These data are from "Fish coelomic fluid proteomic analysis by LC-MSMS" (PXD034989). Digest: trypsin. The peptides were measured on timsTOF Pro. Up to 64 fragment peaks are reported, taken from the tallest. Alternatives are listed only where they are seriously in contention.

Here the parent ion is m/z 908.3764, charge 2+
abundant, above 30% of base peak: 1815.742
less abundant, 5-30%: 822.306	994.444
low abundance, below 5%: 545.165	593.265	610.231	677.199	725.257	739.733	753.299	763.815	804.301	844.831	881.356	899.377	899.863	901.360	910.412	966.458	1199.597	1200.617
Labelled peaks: y_5 610.231; y_6 +D 725.257; y_7 +P 822.306; b_4 593.265; b_5 +C[Carbamidomethyl] 753.299; b_6 +Q 881.356; b_7 +I 994.444; y_7-H2O 804.301; precursor-H2O++ 899.377; precursor-NH3++ 899.863; precursor 1815.742; internal PDC[Carbamidomethyl]DG 545.165
Rank 1: KWDYC[Carbamidomethyl]QIPDC[Carbamidomethyl]DGMK - good, 90%
Modifications: carbamidomethylation on C5 and carbamidomethylation on C10; Elemental formula: C77H114N20O25S3; Error: -2.4 ppm; Matched intensity: 90%; Measured neutral mass: 1814.738 Da; Order not fixed by the main ion series: K1-Y4, C10-K14